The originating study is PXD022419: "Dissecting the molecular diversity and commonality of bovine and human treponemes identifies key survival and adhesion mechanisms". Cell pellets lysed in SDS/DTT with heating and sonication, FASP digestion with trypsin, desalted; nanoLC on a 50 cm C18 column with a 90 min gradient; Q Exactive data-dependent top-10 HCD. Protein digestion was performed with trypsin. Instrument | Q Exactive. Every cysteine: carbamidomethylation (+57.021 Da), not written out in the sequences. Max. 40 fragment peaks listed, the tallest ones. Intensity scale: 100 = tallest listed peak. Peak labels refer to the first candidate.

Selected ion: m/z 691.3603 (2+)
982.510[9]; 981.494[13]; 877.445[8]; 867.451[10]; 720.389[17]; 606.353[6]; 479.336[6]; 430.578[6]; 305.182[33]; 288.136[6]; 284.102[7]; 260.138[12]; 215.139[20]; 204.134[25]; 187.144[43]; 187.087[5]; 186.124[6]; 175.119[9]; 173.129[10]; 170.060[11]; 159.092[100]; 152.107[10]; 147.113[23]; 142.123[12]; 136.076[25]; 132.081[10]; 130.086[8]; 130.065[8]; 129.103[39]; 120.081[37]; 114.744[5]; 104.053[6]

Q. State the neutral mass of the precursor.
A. 1380.706 Da, from (m/z − 1.00728) × 2.

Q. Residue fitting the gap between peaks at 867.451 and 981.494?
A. A gap of 114.043 fits asparagine (N), residue mass 114.043.

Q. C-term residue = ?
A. K = lysine.

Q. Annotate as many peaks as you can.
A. 147.113 y1 +K, 204.134 y2 +G, 305.182 y3 +T, 720.389 y7, 867.451 y8 +F, 981.494 y9 +N, 215.139 b2 +LT, 129.103 y1-H2O, 130.086 y1-NH3, 186.124 y2-H2O, 187.144 a2, 260.138 int. TW-CO, 288.136 int. TW, 120.081 imm. F, 159.092 imm. W

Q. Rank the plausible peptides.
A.
* LTWNFNSTITGK [99%]